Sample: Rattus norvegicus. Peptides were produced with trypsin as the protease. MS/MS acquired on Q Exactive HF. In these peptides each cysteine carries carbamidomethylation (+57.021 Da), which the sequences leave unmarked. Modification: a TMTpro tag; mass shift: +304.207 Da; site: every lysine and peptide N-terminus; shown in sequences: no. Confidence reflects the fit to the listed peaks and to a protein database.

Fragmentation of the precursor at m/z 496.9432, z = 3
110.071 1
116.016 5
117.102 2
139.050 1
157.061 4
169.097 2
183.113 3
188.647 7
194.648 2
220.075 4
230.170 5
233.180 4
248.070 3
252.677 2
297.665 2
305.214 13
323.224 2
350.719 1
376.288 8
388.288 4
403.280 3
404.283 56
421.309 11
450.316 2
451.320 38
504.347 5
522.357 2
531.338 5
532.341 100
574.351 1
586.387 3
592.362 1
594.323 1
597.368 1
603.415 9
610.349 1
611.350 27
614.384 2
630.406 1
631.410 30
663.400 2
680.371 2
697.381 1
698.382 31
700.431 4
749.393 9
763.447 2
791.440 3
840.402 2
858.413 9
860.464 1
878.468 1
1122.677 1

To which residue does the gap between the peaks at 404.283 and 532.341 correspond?
The gap is 128.058, which matches glutamine (Q), residue mass 128.059.

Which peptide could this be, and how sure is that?
1. VQVCSCK [firm]

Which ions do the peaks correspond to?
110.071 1 ?
116.016 5 ?
117.102 2 ?
139.050 1 ?
157.061 4 ?
169.097 2 ?
183.113 3 ?
188.647 7 ?
194.648 2 ?
220.075 4 int. CS-CO
230.170 5 ?
233.180 4 ?
248.070 3 int. CS
252.677 2 ?
297.665 2 y2-NH3^2+
305.214 13 intact tag
323.224 2 ?
350.719 1 ?
376.288 8 a1
388.288 4 ?
403.280 3 ?
404.283 56 b1
421.309 11 ?
450.316 2 ?
451.320 38 y1
504.347 5 a2
522.357 2 ?
531.338 5 ?
532.341 100 b2
574.351 1 ?
586.387 3 ?
592.362 1 ?
594.323 1 y2-NH3
597.368 1 ?
603.415 9 a3
610.349 1 ?
611.350 27 y2
614.384 2 b3-NH3
630.406 1 ?
631.410 30 b3
663.400 2 ?
680.371 2 y3-H2O
697.381 1 ?
698.382 31 y3
700.431 4 ?
749.393 9 ?
763.447 2 a4
791.440 3 b4
840.402 2 y4-H2O
858.413 9 y4
860.464 1 b5-H2O
878.468 1 b5
1122.677 1 ?

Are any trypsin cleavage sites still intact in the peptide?
No missed cleavages.

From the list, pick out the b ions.
b1, b2, b3, b4 and b5.

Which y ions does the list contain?
y1, y2, y3 and y4.

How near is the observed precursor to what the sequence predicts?
Taking 496.9435 as the calculated m/z, the error equals -0.5 ppm.